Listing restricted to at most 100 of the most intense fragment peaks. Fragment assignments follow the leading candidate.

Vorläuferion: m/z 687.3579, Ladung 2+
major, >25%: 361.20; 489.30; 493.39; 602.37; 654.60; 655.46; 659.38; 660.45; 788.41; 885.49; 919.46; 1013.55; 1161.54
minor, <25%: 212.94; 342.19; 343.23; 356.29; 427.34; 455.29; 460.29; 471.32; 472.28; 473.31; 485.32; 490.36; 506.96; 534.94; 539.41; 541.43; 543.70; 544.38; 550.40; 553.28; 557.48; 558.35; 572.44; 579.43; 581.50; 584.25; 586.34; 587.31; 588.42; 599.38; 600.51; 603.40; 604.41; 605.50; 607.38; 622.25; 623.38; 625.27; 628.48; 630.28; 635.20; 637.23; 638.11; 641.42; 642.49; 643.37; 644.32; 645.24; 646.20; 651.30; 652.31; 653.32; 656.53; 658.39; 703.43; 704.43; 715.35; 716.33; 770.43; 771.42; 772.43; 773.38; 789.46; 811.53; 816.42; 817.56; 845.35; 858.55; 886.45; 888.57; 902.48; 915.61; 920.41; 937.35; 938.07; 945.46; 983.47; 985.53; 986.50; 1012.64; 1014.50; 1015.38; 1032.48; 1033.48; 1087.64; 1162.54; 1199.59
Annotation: {"b3": 342.19, "y3": 361.20, "a4": 427.34, "b4": 455.29, "y8^2": 460.29, "y4": 489.30, "y4 iso1": 490.36, "y10^2": 581.50, "b5": 586.34, "y5": 602.37, "y5 iso1": 603.40, "y11^2": 638.11, "y6": 659.38, "y6 iso1": 660.45, "b6": 715.35, "b6 iso1": 716.33, "y7-H2O": 770.43, "b7": 772.43, "b7 iso1": 773.38, "y7": 788.41, "y7 iso1": 789.46, "b8": 885.49, "b8 iso1": 886.45, "y8-NH3": 902.48, "y8": 919.46, "y8 iso1": 920.41, "a9": 985.53, "b9": 1013.55, "y9": 1032.48, "y9 iso1": 1033.48, "y10": 1161.54, "y10 iso1": 1162.54, "b11": 1199.59}
Suggested sequence: VIELMEGLQGER - firm, 99%
PTMs: none
Error: -0.6 ppm
Species: Trypanosoma cruzi

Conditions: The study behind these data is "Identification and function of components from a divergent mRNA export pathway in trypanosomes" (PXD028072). Species: Trypanosoma cruzi Dm28c. Sample conditions: strain: Dm28c; genotype: wild type. Proteins were cut into peptides with trypsin. The mass spectrometer was LTQ Orbitrap XL ETD. Fragment tolerance: 0.5 m/z.